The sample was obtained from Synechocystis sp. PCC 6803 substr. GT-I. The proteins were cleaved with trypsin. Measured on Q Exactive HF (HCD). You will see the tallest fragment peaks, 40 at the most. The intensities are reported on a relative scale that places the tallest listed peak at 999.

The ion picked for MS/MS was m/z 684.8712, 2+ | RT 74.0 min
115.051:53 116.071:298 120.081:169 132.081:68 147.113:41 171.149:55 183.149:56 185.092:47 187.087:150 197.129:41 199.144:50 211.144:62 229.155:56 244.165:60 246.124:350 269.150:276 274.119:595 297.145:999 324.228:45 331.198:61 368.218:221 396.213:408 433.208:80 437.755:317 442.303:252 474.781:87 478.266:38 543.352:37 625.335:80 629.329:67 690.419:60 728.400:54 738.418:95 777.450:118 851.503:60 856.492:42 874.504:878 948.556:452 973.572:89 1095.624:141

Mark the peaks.
y1+ at 147.113, y2+ at 244.165, y3+ at 331.198, y4+ at 478.266, y5+ at 625.335, y6+ at 738.418, y7+ at 851.503, y8+ at 948.556, y8++ at 474.781, y9+ at 1095.624, b2+ at 274.119, a2+ at 246.124, int(PLL) at 324.228, immonium F at 120.081

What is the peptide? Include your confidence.
SWFPLLFFSPK
Confidence: very high, 99%
Also possible: none

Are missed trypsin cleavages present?
None were missed.